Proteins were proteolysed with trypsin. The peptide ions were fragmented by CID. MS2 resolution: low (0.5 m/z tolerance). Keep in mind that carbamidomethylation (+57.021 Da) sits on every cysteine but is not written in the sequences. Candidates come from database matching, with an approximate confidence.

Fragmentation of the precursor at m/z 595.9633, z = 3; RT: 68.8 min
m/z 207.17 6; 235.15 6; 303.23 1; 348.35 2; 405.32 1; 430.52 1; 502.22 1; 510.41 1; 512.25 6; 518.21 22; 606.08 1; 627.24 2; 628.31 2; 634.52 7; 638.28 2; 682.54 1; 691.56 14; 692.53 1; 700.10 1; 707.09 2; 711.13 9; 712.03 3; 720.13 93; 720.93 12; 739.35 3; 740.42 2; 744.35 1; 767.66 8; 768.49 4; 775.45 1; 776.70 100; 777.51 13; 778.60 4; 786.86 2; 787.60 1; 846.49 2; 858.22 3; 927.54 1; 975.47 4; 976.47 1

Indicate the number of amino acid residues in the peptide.
Its length is 17 residues.

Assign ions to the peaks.
207.17 a2, 235.15 b2, 348.35 b3, 518.21 y15³⁺, 634.52 y12²⁺, 638.28 y6, 691.56 y13²⁺, 711.13 y14-H2O²⁺, 720.13 y14²⁺, 739.35 y7, 740.42 y7 M+1, 767.66 y15-H2O²⁺, 776.70 y15²⁺, 858.22 y16²⁺

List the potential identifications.
AYIGNGDRAETYTGGLK
ID confidence: confident
Other possibilities: none

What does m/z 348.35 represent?
For m/z 348.35, the assignment is b3: the first 3 residues (AYI), charge 1+.

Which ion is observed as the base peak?
The peak at m/z 776.70 is assigned to y15²⁺, which represents the last 15 residues (IGNGDRAETYTGGLK), charge 2+.